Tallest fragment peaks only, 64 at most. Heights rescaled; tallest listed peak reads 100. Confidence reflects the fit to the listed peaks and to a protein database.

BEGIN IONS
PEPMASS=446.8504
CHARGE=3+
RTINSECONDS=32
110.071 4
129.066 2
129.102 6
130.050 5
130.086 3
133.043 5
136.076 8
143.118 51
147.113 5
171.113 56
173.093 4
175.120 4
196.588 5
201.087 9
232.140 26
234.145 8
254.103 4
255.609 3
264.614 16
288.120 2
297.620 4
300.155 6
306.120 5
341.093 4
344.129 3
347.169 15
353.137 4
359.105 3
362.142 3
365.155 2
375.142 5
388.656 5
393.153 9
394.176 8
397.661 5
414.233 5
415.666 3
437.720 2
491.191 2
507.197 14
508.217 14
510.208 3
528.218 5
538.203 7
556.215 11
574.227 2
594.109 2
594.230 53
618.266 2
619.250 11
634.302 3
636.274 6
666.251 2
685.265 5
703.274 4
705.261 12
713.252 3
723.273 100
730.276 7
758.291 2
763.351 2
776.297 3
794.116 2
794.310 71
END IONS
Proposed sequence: EGHSYEQNC(+57.02)SK [very high]
Theoretical neutral mass: 1337.5306 Da
Intensity explained: 18%
Bonds covered: 6 of 10
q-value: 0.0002
Protein: NADH dehydrogenase [ubiquinone] 1 beta subcomplex subunit 10 (NDUFB10, A0A2U9CSA9)
Position in protein: 117-127
Species: Scophthalmus maximus
Neutral mass: 1337.529 Da
Order not fixed by the main ion series: E1-Y5
Assigned peaks: 508.217: y4, 556.215: b5-H2O, 619.250: y5-NH3, 393.153: b4-H2O, 136.076: Y immonium, 394.176: y3, 234.145: y2, 129.102: y1-H2O, 636.274: y5, 147.113: y1, 306.120: b3-H2O, 685.265: b6-H2O, 133.043: C(cam) immonium, 110.071: H immonium, 703.274: b6, 130.086: y1-NH3, 618.266: y5-H2O, 491.191: y4-NH3, 574.227: b5

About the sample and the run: The biological source of the sample is Scophthalmus maximus. Sample conditions: material: liver lipid droplets; time: 48 hours post-injection; treatment: PBS injection (control). The enzyme used for digestion was trypsin. Tandem mass spectra were obtained on Q Exactive HF by means of HCD fragmentation.